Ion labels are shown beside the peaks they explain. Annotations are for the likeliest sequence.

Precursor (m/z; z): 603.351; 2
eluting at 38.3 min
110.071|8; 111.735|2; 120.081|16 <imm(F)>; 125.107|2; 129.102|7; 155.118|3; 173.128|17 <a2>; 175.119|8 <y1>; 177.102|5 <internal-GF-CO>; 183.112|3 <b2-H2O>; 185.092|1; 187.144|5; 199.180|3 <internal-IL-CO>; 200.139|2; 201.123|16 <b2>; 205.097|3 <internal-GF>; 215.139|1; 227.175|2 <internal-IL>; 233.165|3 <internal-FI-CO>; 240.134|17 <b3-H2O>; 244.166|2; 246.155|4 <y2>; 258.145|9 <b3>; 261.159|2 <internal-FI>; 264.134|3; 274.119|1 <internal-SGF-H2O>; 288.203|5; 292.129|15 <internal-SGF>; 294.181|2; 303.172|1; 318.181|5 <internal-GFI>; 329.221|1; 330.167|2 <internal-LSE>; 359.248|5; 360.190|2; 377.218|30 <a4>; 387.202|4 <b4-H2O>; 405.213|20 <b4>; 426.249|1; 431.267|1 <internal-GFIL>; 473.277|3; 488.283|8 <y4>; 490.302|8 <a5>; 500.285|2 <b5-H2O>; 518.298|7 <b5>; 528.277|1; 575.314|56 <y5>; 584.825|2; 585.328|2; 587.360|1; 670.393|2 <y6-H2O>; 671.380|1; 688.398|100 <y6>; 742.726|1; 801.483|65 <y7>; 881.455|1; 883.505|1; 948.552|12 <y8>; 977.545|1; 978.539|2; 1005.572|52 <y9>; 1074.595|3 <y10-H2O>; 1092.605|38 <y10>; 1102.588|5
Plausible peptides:
* LSGFILSEIAR	99%
Formula: C55H92N14O16
Monoisotopic mass: 1204.6816 Da
Matched intensity: 88%
Bond coverage: 9 of 10
Protein match: Peptidase M42 family protein (Amuc_0537, B2UP05)
Order taken from the database: E8-I9

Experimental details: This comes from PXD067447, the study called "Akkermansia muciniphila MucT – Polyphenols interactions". Origin (species): Akkermansia muciniphila ATCC BAA-835. Cell pellets lysed by sonication in Tris buffer, proteins reduced, alkylated and trypsin digested; peptides analysed by nanoLC-MS/MS on an nLC1000 with an Orbitrap Exploris 480. Experimental condition: strain: MucT (ATCC BAA-835); material: cells; medium: basal medium; treatment: vehicle control; time: 21 h. Peptides were produced with trypsin as the protease. Spectra were acquired by HCD fragmentation; the instrument was Orbitrap Exploris 480.